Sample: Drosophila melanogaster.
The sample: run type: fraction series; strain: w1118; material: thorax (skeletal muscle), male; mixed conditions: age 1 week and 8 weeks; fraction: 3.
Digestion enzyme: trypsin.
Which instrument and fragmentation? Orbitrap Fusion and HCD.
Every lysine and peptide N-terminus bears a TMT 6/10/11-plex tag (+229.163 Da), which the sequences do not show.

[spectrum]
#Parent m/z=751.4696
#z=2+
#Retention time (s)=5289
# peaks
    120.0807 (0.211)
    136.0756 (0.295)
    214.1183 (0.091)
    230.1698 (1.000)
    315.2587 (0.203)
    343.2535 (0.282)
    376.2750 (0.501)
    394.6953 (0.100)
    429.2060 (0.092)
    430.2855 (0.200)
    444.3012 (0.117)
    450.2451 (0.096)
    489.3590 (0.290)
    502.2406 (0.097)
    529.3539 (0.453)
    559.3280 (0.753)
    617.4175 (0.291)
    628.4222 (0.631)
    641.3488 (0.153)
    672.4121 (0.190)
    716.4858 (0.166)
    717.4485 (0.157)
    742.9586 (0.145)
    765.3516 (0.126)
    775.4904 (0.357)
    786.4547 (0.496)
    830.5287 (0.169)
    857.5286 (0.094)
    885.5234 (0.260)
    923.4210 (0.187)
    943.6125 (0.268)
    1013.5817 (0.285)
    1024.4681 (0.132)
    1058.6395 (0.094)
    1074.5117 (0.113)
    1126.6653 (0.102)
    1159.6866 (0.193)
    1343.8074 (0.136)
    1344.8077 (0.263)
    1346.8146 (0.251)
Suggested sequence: LTDLNVQLK
Posterior probability: 0.99
Modified residues: only the fixed ones
Molecular formula: C62[13C]8H122N14[15N]2O19
Calculated monoisotopic mass: 1500.9281 Da
Precursor mass error: -2.3 ppm
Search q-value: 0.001
Observed mass: 1500.925 Da
Order not fixed by the main ion series: none
Fragment assignments:
376.2750 → y1
489.3590 → y2
617.4175 → y3
716.4858 → y4
830.5287 → y5
943.6125 → y6
1058.6395 → y7
1159.6866 → y8
343.2535 → b1
444.3012 → b2
559.3280 → b3
672.4121 → b4
786.4547 → b5
885.5234 → b6
1013.5817 → b7
1126.6653 → b8
315.2587 → a1
857.5286 → a6
742.9586 → precursor-NH3++
214.1183 → int NV
230.1698 → tag ion